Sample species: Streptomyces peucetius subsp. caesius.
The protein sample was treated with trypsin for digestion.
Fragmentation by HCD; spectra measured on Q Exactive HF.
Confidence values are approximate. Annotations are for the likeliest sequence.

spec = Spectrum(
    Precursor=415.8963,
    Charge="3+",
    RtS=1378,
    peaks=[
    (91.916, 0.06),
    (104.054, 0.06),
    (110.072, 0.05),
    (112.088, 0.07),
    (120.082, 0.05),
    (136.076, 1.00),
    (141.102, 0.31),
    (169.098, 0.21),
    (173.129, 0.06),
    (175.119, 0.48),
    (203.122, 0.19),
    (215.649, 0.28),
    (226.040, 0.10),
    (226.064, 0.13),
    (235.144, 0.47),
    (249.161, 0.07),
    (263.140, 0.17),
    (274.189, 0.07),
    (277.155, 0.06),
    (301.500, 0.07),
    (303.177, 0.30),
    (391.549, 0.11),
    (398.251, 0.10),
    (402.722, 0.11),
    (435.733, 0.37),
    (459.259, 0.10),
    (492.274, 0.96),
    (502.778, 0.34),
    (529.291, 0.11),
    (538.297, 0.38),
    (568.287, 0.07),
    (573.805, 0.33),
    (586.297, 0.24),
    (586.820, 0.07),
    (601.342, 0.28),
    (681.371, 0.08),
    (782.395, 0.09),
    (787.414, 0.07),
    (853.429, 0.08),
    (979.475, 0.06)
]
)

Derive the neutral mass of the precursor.
1244.667 Da, i.e. (m/z − 1.00728) × 3.

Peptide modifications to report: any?
Nope.

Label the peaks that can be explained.
y1 +R 175.119, y2 +Q 303.177, y5 +PGE 586.297, y8 2+ +AGR 435.733, y9 2+ +L 492.274, y10 2+ +Y 573.805, b2 +VY 263.140, y5-H2O 568.287, y7-NH3 782.395, y8-NH3 853.429, a2 235.144, internal YL-CO 249.161, internal YL 277.155, internal LAGR 398.251, immonium R-NH3 112.088, immonium Y 136.076

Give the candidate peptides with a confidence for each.
VYLAGRPGEQR (almost certain, 99%)

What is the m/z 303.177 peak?
m/z 303.177 is y2: the last 2 residues (QR), charge 1+.

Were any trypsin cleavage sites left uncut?
No.

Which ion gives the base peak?
At m/z 136.076 the ion is immonium Y, which denotes the immonium ion of tyrosine.

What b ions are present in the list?
b2.